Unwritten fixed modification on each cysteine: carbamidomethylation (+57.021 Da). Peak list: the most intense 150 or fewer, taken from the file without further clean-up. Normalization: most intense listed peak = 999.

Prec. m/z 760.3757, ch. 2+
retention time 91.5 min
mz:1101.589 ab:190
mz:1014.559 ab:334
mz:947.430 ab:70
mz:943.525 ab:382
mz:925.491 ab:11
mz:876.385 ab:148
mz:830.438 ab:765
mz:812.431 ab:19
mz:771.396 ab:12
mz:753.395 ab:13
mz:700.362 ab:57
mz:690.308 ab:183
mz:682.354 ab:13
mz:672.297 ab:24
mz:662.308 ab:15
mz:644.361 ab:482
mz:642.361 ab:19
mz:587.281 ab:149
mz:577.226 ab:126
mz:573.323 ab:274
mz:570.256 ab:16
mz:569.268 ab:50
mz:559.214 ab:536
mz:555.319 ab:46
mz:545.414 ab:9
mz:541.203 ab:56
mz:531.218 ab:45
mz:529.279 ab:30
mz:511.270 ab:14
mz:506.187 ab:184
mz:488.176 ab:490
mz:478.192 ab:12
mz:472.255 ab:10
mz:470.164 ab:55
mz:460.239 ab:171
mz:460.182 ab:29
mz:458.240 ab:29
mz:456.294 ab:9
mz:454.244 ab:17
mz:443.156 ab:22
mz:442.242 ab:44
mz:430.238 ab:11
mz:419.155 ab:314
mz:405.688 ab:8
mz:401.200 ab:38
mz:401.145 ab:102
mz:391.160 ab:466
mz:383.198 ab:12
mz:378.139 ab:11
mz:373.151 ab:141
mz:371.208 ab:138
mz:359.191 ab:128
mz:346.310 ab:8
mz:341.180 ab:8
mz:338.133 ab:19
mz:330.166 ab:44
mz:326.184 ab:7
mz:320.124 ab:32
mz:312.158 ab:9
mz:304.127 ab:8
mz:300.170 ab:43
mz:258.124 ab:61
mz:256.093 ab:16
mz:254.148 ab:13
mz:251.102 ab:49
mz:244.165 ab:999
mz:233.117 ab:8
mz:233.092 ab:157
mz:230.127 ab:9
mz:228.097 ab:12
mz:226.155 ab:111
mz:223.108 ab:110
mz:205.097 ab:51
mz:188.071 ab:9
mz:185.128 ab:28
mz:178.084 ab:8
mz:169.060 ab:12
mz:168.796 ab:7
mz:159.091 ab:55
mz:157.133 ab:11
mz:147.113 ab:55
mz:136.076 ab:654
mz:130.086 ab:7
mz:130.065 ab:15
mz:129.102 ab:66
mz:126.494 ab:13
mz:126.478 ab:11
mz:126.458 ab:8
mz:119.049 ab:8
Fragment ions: 147.113 y1 +K | 244.165 y2 +P | 359.191 y3 +D | 460.239 y4 +T | 573.323 y5 +L | 644.361 y6 +A | 830.438 y7 +W | 943.525 y8 +L | 1014.559 y9 +A | 1101.589 y10 +S | 169.060 b2 +(-17.03)-QG | 256.093 b3 +S | 419.155 b4 +Y | 506.187 b5 +S | 577.226 b6 +A | 690.308 b7 +L | 876.385 b8 +W | 947.430 b9 +A | 129.102 y1-H2O | 130.086 y1-NH3 | 226.155 y2-H2O | 341.180 y3-H2O | 812.431 y7-H2O | 401.145 b4-H2O | 488.176 b5-H2O | 559.214 b6-H2O | 672.297 b7-H2O | 228.097 a3 | 391.160 a4 | 478.192 a5 | 157.133 int. AL-CO | 185.128 int. AL | 223.108 int. SY-CO | 230.127 int. WA-CO | 233.092 int. SY-H2O | 251.102 int. SY | 258.124 int. WA | 300.170 int. LW | 312.158 int. LTD-H2O | 320.124 int. SYS-H2O | 330.166 int. LTD | 338.133 int. SYS | 371.208 int. ALW | 401.200 int. ALTD | 442.242 int. ALWA | 458.240 int. SALW | 472.255 int. WALT | 136.076 Y immonium | 159.091 W immonium
Assignment: (-17.03)-QGSYSALWALTDPK, almost certain, 99%
Modifications: cyclisation to pyroglutamate on the N-terminus
Chemical formula: C70H102N16O22
Theoretical neutral mass: 1518.7355 Da
Matched intensity: 89%
Organism: Sordaria macrospora
Measured neutral mass: 1518.737 Da

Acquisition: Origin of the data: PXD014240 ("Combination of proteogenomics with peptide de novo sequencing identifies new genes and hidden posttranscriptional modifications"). The sample analysed here came from Sordaria macrospora. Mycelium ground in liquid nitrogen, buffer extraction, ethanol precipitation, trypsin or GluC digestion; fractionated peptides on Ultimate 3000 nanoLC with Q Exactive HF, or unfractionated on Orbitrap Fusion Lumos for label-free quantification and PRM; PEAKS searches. The sample: strain: R19027 (wild type); genotype: wild type; genome: PRJNA391581; material: mycelium; time: 7 days; medium: BMM liquid medium; method: trypsin digestion, pH 8. Digestion enzyme: trypsin.